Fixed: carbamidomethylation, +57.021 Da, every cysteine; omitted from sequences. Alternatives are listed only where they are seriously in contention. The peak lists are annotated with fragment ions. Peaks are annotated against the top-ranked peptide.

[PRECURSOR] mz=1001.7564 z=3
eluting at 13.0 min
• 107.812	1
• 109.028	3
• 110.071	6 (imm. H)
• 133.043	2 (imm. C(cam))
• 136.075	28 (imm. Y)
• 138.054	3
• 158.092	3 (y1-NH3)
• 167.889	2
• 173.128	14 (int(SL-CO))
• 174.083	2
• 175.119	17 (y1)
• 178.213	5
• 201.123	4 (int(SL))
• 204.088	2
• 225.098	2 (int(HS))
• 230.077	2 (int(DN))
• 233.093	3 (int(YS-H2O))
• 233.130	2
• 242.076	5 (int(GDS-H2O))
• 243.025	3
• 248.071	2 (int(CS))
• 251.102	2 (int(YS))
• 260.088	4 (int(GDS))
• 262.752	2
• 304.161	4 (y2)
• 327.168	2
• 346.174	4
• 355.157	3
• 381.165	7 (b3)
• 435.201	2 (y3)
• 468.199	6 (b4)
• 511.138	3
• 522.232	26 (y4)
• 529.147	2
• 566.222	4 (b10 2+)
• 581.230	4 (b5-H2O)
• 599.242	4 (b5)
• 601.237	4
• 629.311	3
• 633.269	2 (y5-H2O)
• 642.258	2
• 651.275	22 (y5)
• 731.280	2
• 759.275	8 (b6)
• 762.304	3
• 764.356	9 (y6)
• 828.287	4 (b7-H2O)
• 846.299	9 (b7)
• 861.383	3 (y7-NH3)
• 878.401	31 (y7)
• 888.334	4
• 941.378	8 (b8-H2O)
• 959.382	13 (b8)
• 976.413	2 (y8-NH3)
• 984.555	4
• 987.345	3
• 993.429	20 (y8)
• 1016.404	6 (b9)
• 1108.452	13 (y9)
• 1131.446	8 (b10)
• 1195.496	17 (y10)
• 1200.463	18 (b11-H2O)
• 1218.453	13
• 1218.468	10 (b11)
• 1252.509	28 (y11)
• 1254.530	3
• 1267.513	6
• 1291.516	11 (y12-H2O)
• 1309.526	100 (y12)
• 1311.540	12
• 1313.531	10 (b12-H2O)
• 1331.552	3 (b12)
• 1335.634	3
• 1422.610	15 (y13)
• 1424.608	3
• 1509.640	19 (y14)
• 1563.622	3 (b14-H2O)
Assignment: GWHSMCSLGDSIYSIGGSDDNIESMER - 0.99
Mods: only the fixed ones
Mass error: -0.2 ppm
Backbone bonds with an ion: 24 of 26
Observed mass: 3002.247 Da

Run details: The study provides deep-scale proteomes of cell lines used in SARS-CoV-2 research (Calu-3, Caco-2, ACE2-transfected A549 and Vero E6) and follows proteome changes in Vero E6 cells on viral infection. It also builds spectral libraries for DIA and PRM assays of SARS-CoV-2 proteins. Protein digestion was performed with trypsin. The data come from Orbitrap Fusion Lumos.